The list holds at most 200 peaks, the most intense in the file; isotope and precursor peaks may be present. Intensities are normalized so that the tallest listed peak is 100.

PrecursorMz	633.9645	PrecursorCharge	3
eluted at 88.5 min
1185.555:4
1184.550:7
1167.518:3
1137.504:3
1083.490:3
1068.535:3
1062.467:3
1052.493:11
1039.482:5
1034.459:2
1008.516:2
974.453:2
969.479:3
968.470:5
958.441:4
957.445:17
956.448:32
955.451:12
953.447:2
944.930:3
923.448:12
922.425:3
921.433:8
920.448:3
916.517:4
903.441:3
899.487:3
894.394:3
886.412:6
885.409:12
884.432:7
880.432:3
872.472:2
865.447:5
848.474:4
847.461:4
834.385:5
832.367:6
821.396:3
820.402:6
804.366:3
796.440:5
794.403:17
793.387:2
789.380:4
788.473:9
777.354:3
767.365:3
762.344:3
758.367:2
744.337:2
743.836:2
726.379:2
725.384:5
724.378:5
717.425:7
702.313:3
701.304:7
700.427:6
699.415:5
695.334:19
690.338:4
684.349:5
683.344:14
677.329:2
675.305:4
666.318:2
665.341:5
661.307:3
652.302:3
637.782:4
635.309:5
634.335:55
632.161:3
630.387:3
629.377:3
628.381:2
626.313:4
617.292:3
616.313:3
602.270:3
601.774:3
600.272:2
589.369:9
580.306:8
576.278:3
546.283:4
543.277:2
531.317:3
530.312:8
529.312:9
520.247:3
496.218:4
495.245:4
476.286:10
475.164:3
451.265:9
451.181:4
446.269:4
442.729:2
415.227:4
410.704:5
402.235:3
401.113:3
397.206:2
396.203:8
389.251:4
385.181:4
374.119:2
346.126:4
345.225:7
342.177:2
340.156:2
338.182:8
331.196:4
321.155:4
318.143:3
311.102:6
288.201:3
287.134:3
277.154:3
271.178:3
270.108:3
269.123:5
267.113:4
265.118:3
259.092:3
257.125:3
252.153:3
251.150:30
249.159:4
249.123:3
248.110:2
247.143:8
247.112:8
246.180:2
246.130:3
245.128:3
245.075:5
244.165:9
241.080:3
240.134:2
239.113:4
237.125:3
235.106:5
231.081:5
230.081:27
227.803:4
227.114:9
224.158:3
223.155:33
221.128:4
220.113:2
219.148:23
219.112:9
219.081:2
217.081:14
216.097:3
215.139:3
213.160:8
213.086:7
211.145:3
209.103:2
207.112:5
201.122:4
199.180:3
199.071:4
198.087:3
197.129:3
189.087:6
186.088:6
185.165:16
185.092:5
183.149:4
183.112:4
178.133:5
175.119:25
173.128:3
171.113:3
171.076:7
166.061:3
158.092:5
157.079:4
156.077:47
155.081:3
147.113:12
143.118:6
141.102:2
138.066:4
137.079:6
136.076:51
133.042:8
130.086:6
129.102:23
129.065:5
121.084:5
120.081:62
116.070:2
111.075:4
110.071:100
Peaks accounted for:
| m/z | ion |
|---|---|
| 156.08 | y1 |
| 227.11 | y2 |
| 385.18 | y4 |
| 257.13 | y5^2 |
| 683.34 | y7 |
| 342.18 | y7^2 |
| 820.40 | y8 |
| 410.70 | y8^2 |
| 743.84 | y14^2 |
| 251.15 | b2 |
| 832.37 | b7 |
| 637.78 | b11^2 |
| 138.07 | y1-18 |
| 209.10 | y2-18 |
| 496.22 | y5-17 |
| 665.34 | y7-18 |
| 666.32 | y7-17 |
| 903.44 | y9-18 |
| 396.20 | b3-18 |
| 249.12 | b4-18^2 |
| 1062.47 | b9-18 |
| 223.16 | a2 |
| 804.37 | a7 |
| 269.12 | internal QSA-18 |
| 287.13 | internal QSA |
| 451.18 | internal YTAD |
| 110.07 | imm(H) |
| 120.08 | imm(F) |
| 136.08 | imm(Y) |
| 111.08 | imm(H) M+1 |
| 121.08 | imm(F) M+1 |
| 137.08 | imm(Y) M+1 |
| 157.08 | y1 M+1 |
| 224.16 | a2 M+1 |
| 252.15 | b2 M+1 |
| 397.21 | b3-18 M+1 |
| 684.35 | y7 M+1 |
| 744.34 | y14^2 M+1 |
Proposed peptides:
#1 HLYTADMFTHGIQSAAH (confidence 99%)
Monoisotopic mass: 1898.8734 Da
Mass error: -0.9 ppm
Share of listed intensity explained: 33%
Backbone bonds with an ion: 10 of 16
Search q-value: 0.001
Precursor neutral mass: 1898.872 Da
Cleavage: one end was not made by the enzyme
Order taken from the database: H1-L2, T4-M7, F8-T9, S14-A15

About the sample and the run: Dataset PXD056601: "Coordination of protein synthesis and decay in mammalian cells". The biological material was derived from Mus musculus. Proteolysis: trypsin. Spectra were acquired by HCD fragmentation; the instrument was Orbitrap Exploris 480.